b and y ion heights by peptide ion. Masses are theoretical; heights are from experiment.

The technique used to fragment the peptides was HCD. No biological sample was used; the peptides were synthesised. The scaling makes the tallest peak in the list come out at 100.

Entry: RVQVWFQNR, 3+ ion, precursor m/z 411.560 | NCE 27
175.119 7 y1
192.621 4 b3^2+
256.177 6 b2
282.648 4 y4^2+
289.162 9 y2
335.195 9 b5^2+
384.235 42 b3
417.220 42 y3
483.304 76 b4
564.289 100 y4
669.383 23 b5
750.368 27 y5
816.452 2 b6
849.437 2 y6

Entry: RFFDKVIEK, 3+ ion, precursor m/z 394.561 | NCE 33
147.113 57 y1
244.658 2 y4^2+
276.155 33 y2
304.177 27 b2
308.705 2 y5^2+
389.239 33 y3
397.221 18 b6^2+
451.245 29 b3
453.763 3 b7^2+
488.308 18 y4
566.272 100 b4
616.403 3 y5
694.367 45 b5
793.436 8 b6

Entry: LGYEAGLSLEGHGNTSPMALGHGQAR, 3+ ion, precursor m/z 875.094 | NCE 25
171.113 4 b2
175.119 6 y1
246.156 2 y2
284.651 7 y5^2+
313.162 5 y6^2+
334.176 14 b3
369.704 4 y7^2+
405.222 6 y8^2+
431.236 11 y4
463.219 19 b4
519.269 41 y10^2+
534.256 15 b5
562.785 11 y11^2+
568.295 12 y5
591.277 11 b6
613.309 4 y12^2+
625.316 29 y6
670.330 1 y13^2+
698.841 12 y14^2+
699.836 3 b14^2+
704.361 16 b7
738.401 14 y7
750.360 5 b15^2+
767.371 12 y15^2+
791.393 6 b8
793.876 8 b16^2+
795.881 32 y16^2+
809.438 11 y8
842.402 2 b17^2+
860.403 34 y17^2+
904.477 2 b9
907.923 5 b18^2+
916.945 25 y18^2+
940.478 5 y9
943.441 9 b19^2+
960.461 81 y19^2+
999.983 4 b20^2+
1017.003 23 y20^2+
1028.494 2 b21^2+
1033.520 4 b10
1037.531 38 y10
1045.513 100 y21^2+
1081.032 63 y22^2+
1090.542 2 b11
1097.023 3 b22^2+
1124.563 6 y11
1125.534 4 b23^2+
1145.553 27 y23^2+
1189.563 2 b24^2+
1225.082 2 b25^2+
1225.611 4 y12
1227.085 7 y24^2+
1227.600 13 b12
1255.596 10 y25^2+
1339.654 1 y13
1396.675 3 y14
1398.665 3 b14
1499.713 2 b15
1586.745 8 b16

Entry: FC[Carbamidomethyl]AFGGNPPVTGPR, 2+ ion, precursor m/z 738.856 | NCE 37
175.119 4 y1
272.172 5 y2
308.106 42 b2
329.193 11 y3
362.211 9 y7^2+
379.143 31 b3
430.241 13 y4
529.309 2 y5
626.362 17 y6
723.415 100 y7
837.458 12 y8
894.479 18 y9
951.501 60 y10
1098.569 35 y11
1169.606 34 y12

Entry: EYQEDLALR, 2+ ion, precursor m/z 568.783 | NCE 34
175.119 33 y1
288.203 31 y2
293.113 4 b2
359.240 55 y3
421.172 4 b3
472.324 66 y4
587.351 69 y5
716.394 100 y6
844.452 63 y7
1007.516 4 y8